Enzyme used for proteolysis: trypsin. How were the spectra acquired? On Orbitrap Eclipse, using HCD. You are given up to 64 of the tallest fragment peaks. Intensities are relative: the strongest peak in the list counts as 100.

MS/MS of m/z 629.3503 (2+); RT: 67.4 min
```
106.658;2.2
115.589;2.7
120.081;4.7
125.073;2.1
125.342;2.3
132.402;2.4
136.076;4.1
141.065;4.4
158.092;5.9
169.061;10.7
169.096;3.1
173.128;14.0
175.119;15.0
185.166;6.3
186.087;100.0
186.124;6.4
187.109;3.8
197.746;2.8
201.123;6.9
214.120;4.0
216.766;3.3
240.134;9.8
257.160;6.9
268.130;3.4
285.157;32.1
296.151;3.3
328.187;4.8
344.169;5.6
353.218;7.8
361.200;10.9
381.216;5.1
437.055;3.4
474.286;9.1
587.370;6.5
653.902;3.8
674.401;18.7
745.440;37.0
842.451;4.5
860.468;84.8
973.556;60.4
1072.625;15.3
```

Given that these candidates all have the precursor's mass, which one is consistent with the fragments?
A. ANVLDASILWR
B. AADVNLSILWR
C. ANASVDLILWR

A, that is, ANVLDASILWR.

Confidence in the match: near certain
Ions assigned: 175.119 = y1, 361.200 = y2, 474.286 = y3, 587.370 = y4, 674.401 = y5, 745.440 = y6, 860.468 = y7, 973.556 = y8, 1072.625 = y9, 186.087 = b2, 285.157 = b3, 344.169 = y2-NH3, 842.451 = y7-H2O, 169.061 = b2-NH3, 268.130 = b3-NH3, 381.216 = b4-NH3, 158.092 = a2, 257.160 = a3, 173.128 = int(SI-CO), 186.124 = int(NV-CO), 201.123 = int(SI), 214.120 = int(NV), 328.187 = int(VLD)